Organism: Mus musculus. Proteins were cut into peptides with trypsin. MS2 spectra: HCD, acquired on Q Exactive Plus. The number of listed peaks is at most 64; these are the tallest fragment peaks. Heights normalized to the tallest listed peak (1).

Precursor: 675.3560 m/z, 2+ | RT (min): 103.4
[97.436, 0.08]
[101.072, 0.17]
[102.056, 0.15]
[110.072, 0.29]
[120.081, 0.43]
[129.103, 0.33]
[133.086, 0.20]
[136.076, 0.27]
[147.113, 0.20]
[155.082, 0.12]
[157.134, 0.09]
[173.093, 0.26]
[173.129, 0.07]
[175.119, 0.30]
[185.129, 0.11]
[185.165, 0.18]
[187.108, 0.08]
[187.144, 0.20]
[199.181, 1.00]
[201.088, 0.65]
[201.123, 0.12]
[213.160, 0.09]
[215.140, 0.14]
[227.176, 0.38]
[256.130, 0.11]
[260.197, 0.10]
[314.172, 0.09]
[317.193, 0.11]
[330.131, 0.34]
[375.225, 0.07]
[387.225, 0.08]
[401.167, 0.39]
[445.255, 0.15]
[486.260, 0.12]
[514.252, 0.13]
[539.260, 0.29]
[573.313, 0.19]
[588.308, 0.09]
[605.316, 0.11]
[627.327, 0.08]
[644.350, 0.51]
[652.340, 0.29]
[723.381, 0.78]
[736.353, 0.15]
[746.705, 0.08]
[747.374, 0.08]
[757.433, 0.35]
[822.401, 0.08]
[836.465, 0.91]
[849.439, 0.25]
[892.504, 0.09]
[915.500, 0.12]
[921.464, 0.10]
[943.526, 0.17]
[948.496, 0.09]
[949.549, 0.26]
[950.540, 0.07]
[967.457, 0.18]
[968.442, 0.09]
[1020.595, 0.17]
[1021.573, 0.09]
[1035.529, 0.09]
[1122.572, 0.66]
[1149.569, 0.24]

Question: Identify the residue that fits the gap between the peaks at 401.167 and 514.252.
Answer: With a residue mass of 113.084, leucine or isoleucine (L/I) matches the gap of 113.085.

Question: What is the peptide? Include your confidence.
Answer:
- AEEAIIALSNYR | 90%

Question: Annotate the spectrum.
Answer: 175.119 = y1, 539.260 = y4, 652.340 = y5, 723.381 = y6, 836.465 = y7, 949.549 = y8, 1020.595 = y9, 201.088 = b2, 330.131 = b3, 401.167 = b4, 514.252 = b5, 173.093 = a2, 486.260 = a5, 314.172 = internal-EAI, 102.056 = imm. E, 136.076 = imm. Y
Looks chimeric with: GTLSDEHAGVISVLAQQAAR, charge 3, m/z 675.03; its peaks: 317.193 = y3, 445.255 = y4, 573.313 = y5, 644.350 = y6, 757.433 = y7, 967.457 = b10